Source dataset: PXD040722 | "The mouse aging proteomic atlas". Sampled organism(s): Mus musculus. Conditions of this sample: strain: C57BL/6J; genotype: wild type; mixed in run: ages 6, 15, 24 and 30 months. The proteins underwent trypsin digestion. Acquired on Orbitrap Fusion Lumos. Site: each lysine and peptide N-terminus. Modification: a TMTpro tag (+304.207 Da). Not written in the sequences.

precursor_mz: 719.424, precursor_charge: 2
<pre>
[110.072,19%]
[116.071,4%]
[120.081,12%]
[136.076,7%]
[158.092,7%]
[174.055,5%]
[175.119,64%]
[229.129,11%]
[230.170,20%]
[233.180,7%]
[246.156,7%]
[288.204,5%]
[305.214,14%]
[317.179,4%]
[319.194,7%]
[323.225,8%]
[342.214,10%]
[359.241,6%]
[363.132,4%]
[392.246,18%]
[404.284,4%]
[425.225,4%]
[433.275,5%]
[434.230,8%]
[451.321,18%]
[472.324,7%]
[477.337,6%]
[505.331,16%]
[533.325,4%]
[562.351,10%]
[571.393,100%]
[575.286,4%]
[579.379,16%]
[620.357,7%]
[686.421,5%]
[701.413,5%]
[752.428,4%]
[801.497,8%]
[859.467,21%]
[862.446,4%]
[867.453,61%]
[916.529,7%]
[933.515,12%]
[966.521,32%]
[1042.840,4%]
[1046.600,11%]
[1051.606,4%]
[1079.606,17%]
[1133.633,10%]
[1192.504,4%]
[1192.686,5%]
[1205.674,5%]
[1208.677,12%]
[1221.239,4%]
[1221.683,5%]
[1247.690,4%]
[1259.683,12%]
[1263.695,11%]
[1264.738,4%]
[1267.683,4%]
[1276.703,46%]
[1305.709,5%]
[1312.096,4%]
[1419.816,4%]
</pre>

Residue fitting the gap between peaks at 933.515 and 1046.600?
The gap is 113.085, which matches leucine or isoleucine (L/I), residue mass 113.084.

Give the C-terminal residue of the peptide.
Arginine, symbol R.

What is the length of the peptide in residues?
The peptide has 10 residues.

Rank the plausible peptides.
* SLGW[Trp->Kynurenin]DVLLAR (strong)

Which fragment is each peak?
158.092 → y1-NH3
175.119 → y1
229.129 → y2-NH3
246.156 → y2
305.214 → tag ion
342.214 → y3-NH3
359.241 → y3
363.132 → internal GW[Trp->Kynurenin]D
392.246 → b1
472.324 → y4
477.337 → a2
505.331 → b2
562.351 → b3
571.393 → y5
686.421 → y6
752.428 → b4
859.467 → y7-NH3
867.453 → b5
933.515 → y8
966.521 → b6
1046.600 → y9
1051.606 → a7
1079.606 → b7
1192.686 → b8

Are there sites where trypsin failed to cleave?
No missed cleavages.

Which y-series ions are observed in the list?
y1, y2, y3, y4, y5, y6, y8 and y9.

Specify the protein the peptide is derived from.
Serine/threonine-protein kinase N1 (Pkn1, P70268), residues 880 to 889.